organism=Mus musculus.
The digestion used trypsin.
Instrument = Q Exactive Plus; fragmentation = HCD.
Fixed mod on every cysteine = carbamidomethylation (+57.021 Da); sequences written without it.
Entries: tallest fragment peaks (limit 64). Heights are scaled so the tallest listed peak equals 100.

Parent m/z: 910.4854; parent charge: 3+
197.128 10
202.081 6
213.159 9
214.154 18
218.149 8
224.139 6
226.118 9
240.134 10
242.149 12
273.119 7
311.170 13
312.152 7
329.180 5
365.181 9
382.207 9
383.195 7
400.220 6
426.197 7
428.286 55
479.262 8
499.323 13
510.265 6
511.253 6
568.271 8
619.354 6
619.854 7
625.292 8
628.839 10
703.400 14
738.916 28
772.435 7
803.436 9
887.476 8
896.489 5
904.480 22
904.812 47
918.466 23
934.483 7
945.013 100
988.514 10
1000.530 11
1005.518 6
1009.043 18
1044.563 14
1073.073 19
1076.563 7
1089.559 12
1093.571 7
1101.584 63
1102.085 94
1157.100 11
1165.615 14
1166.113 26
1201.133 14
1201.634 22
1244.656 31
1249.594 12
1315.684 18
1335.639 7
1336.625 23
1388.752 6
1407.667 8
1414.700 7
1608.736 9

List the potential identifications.
QLSAQGGAQPSVEAPAPPRPTATQLTR
Conf.: very strong

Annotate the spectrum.
mz,ion
945.013,y18(2+)
1102.085,y22(2+) iso1
1101.584,y22(2+)
904.812,p-NH3(3+)
1244.656,y25(2+)
738.916,y14(2+)
1166.113,y23(2+) iso1
1201.634,y24(2+) iso1
904.480,p-H2O(3+)
1073.073,y21(2+)
214.154,a2
1009.043,y19(2+)
1201.133,y24(2+)
1165.615,y23(2+)
703.400,y13(2+)
1044.563,y20(2+)
311.170,b3-H2O
242.149,b2
1000.530,y19-NH3(2+)
1157.100,y23-NH3(2+)
240.134,internal APA
382.207,b4-H2O
226.118,internal QP
803.436,y15(2+)
887.476,y17-H2O(2+)
625.292,b7-NH3
568.271,b6-NH3
312.152,b3-NH3
772.435,y7-H2O
619.854,y11(2+) iso1
383.195,b4-NH3
619.354,y11(2+)
511.253,b5-NH3
1388.752,y13-NH3
400.220,b4
510.265,b5-H2O
224.139,b2-H2O
896.489,y17(2+)
329.180,b3